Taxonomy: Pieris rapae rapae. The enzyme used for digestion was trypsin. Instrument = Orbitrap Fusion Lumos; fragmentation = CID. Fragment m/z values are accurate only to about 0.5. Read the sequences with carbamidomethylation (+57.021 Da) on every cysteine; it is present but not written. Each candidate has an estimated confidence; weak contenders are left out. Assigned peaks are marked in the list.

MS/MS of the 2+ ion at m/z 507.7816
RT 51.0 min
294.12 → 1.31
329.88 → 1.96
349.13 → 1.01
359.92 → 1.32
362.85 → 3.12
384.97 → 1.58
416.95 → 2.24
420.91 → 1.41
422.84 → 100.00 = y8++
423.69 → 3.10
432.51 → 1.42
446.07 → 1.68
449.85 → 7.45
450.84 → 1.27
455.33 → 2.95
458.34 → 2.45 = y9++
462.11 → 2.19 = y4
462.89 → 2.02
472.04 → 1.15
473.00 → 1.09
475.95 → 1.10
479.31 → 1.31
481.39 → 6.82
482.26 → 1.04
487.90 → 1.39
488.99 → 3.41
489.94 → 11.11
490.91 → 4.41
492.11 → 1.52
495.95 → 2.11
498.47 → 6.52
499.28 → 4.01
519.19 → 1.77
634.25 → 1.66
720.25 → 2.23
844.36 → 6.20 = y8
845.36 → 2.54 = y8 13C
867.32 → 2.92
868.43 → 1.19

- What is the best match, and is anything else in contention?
  VAPIDGLSSR
ID confidence: 99%

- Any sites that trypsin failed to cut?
  None present.

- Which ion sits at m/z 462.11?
  The signal at m/z 462.11 is annotated y4: the last 4 residues (LSSR), charge 1+.

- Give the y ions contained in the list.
  y4, y8 and y9.